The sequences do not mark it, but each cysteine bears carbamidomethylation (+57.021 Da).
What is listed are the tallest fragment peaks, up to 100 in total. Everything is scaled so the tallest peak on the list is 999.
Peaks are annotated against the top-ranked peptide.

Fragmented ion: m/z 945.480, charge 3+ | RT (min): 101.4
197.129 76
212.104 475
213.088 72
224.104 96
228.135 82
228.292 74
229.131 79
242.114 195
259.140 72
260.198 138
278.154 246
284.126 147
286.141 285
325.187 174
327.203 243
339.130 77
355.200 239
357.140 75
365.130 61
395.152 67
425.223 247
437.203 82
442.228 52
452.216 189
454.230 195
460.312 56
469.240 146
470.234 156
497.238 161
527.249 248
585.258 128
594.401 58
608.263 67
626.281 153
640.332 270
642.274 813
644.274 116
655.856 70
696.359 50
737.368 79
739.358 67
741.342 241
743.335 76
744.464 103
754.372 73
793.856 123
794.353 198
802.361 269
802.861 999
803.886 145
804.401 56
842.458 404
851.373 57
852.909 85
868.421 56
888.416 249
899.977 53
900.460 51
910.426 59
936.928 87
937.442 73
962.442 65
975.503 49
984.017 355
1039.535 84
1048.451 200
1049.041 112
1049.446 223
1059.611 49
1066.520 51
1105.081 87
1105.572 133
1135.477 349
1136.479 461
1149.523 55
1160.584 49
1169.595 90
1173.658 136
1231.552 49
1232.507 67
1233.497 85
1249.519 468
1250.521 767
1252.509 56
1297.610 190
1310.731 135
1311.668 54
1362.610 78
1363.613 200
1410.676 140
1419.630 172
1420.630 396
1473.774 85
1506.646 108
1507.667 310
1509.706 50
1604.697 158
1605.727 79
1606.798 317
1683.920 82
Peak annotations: 242.114: a3 | 260.198: y2 | 284.126: int(PAD) | 325.187: int(PNL) | 454.230: int(PNLE) | 460.312: y4 | 469.240: a5 | 497.238: b5 | 608.263: b6-H2O | 626.281: b6 | 655.856: y12++ | 696.359: int(PNLEIE) | 739.358: b7 | 744.464: y7 | 842.458: y15++ | 851.373: b8-NH3 | 868.421: b8 | 888.416: b16++ | 899.977: y16++ | 975.503: y18-NH3++ | 984.017: y18++ | 1039.535: y19-H2O++ | 1059.611: y10 | 1105.081: y20++ | 1160.584: y21-H2O++ | 1169.595: y21++ | 1173.658: y11 | 1231.552: b12-NH3 | 1310.731: y12 | 1473.774: y13 | 1683.920: y15
Potential peptides:
#1 GDPNLEIEPADPIYHNSIDGNLSIIK (very high, 99%)
Mods: none
Intensity explained: 23%
Backbone bonds with an ion: 13 of 25
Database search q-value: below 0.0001
From protein: Uncharacterized protein (A0A8R2HRH5)
Residues: 49-74
Protein's organism: Bombyx mori
Precursor neutral mass: 2833.418 Da
Order taken from the database: G1-L5, P9-A10, P12-I13, S17-D19, G20-L22, S23-I24, I25-K26
Further peaks fit a co-eluting peptide: LGDPSGLNSCFVGCFMK (2+, m/z 944.92): 278.154: y2 | 286.141: b3 | 425.223: y3 | 527.249: b6 | 585.258: y4 | 640.332: b7 | 642.274: y5 | 741.342: y6 | 754.372: b8 | 1048.451: y8 | 1135.477: y9 | 1249.519: y10 | 1362.610: y11 | 1419.630: y12

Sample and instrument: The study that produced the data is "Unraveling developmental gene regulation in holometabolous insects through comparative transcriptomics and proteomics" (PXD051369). The biological source of the sample is Bombyx mori. Enzymatic digestion was performed using trypsin. Spectra from Orbitrap Exploris 480, fragmentation method HCD.